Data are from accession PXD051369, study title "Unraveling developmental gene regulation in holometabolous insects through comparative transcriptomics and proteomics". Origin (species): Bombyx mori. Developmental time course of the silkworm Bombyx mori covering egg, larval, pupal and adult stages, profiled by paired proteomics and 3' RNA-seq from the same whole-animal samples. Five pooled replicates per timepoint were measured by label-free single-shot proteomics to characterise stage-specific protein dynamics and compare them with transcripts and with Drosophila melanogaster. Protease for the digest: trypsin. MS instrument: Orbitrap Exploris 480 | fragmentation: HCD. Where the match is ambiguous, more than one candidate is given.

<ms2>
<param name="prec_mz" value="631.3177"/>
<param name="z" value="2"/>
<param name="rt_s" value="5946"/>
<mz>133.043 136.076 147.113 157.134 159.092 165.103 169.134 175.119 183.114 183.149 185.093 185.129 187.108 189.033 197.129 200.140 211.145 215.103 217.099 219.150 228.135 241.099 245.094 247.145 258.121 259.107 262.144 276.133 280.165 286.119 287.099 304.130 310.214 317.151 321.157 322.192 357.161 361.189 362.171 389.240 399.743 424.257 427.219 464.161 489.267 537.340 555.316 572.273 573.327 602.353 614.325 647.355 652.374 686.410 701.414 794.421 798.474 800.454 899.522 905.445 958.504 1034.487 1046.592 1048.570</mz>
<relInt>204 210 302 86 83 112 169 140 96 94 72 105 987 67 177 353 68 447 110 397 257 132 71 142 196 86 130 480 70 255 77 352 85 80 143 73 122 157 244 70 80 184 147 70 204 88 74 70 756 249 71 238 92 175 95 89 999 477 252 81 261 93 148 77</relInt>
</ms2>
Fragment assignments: y1 +K (147.113), y4 +NLD (489.267), y5 +L (602.353), y6 +V (701.414), y7 +P (798.474), y7(2+) (399.743), y8 +C[Carbamidomethyl] (958.504), b2 +[Acetyl]-NF (304.130), b3 +C[Carbamidomethyl] (464.161), b2-18 (286.119), a2 (276.133), internal-PVL (310.214), internal-C[Carbamidomethyl]PV (357.161), internal-PVLN (424.257), internal-PVLNL (537.340), Imm-C(cam) (133.043)
Interpretation: [Acetyl]-NFC[Carbamidomethyl]PVLNLDK - 60%